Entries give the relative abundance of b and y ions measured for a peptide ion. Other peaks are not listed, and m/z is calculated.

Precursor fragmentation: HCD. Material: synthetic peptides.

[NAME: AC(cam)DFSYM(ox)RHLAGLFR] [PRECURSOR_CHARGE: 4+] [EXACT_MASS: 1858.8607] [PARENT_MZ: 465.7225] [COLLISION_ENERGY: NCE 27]
ProductMz;Relative intensity;Ion
543.605;100;y13 3+
596.948;93;y14 3+
563.330;36;y5
505.263;29;y12 3+
683.856;29;y11 2+
492.293;25;y4
232.075;18;b2
640.340;13;y10 2+
347.102;10;b3
456.240;10;y11 3+
757.390;10;y12 2+
558.808;9;y9 2+
676.414;8;y6
175.119;5;y1
485.291;5;y8 2+
322.187;3;y2
338.711;2;y6 2+
592.734;2;b9 2+

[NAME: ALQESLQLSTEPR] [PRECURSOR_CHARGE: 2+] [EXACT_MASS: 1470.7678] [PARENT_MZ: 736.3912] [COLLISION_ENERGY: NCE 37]
ProductMz;Relative intensity;Ion
272.172;100;y2
1030.553;52;y9
830.437;43;y7
589.294;42;y5
702.378;39;y6
1159.595;39;y10
943.521;24;y8
185.128;20;b2
175.119;18;y1
313.187;14;b3
502.262;10;y4
1287.654;10;y11
401.214;6;y3
442.230;3;b4
529.262;2;b5
642.346;2;b6

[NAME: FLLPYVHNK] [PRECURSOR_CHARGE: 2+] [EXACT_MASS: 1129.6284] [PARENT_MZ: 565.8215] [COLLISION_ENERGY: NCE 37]
ProductMz;Relative intensity;Ion
261.160;100;b2
398.215;49;y3
757.399;45;y6
379.203;26;y6 2+
497.283;18;y4
660.346;13;y5
870.487;8;b7
147.113;3;y1
435.745;1;y7 2+

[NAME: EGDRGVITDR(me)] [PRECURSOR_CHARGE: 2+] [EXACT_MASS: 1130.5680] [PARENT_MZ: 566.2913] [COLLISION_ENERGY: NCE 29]
ProductMz;Relative intensity;Ion
501.770;100;y9 2+
189.135;76;y1
943.448;76;b9
415.746;67;y7 2+
674.383;22;y6
518.293;20;y4
405.209;12;y3
458.199;11;b4
727.373;8;b7
614.289;4;b6
617.362;4;y5
828.421;4;b8
304.162;3;y2

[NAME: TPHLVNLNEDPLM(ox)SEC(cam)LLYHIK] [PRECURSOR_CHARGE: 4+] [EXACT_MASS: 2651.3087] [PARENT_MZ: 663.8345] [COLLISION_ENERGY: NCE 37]
ProductMz;Relative intensity;Ion
662.362;100;b6
560.319;86;y4
1162.593;77;y9
397.256;74;y3
673.403;61;y5
760.386;61;y12 2+
336.167;47;b3
946.518;43;y7
548.319;42;b5
449.251;39;b4
775.446;38;b7
147.113;35;y1
260.197;35;y2
786.487;33;y6
1309.628;28;y10
1075.560;24;y8
655.318;19;y10 2+
331.685;16;b6 2+
889.489;16;b8
711.860;8;y11 2+
199.108;7;b2

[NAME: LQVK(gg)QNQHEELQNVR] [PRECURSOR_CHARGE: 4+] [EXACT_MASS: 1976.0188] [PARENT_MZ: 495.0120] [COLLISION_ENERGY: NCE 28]
ProductMz;Relative intensity;Ion
388.230;100;y3
674.834;64;b10 2+
242.150;49;b2
516.289;46;y4
579.299;33;y13 3+
731.376;32;b11 2+
610.313;27;b9 2+
633.813;23;y10 2+
175.119;22;y1
274.187;19;y2
450.225;16;b10 3+
546.276;16;y12 3+
758.416;15;y6
697.842;11;y11 2+
292.182;10;b4 2+
341.218;8;b3
629.373;6;y5